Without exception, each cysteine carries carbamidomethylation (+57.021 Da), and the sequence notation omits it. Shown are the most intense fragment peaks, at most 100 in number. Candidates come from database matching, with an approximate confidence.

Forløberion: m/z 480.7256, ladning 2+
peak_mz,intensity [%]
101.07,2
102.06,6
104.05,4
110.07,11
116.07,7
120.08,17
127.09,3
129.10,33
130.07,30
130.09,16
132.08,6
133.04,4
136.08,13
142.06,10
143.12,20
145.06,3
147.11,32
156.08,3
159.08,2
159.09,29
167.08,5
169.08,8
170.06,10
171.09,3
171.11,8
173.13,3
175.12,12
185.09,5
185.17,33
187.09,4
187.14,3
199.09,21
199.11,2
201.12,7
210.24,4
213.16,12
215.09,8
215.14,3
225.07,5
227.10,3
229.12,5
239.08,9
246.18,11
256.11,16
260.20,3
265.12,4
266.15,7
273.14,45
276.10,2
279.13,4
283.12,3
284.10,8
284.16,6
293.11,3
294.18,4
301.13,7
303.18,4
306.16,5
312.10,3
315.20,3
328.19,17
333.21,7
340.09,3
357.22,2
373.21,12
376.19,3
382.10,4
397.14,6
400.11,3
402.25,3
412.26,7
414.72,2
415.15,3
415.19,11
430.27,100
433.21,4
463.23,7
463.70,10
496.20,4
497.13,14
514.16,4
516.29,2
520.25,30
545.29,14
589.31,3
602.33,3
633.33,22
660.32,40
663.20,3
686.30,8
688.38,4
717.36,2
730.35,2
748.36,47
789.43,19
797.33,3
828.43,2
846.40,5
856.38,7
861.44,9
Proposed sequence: NWDDPSVK 0.99
Modified residues: none
Chemical formula: C42H61N11O15
Theoretical neutral mass: 959.4349 Da
Mass error: +1.9 ppm
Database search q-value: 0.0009
Order taken from the database: none
Marked peaks: 129.10 -> y1-H2O | 130.09 -> y1-NH3 | 147.11 -> y1 | 159.09 -> immonium W | 246.18 -> y2 | 266.15 -> internal PSV-H2O | 273.14 -> a2 | 283.12 -> b2-H2O | 284.10 -> b2-NH3 | 284.16 -> internal PSV | 301.13 -> b2 | 315.20 -> y3-H2O | 333.21 -> y3 | 412.26 -> y4-H2O | 415.15 -> internal DDPS | 415.19 -> y7-NH3++ | 430.27 -> y4 | 514.16 -> b4-NH3 | 545.29 -> y5 | 660.32 -> y6 | 846.40 -> y7

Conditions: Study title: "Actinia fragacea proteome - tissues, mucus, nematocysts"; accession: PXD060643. organism=Actinia fragacea. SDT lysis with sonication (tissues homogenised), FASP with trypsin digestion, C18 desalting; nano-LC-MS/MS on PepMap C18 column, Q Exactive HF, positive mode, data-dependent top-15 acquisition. Experimental condition: extract: SDT buffer protein extract, trypsin digest. The proteins had been digested by trypsin. Which instrument and fragmentation? Q Exactive HF and HCD.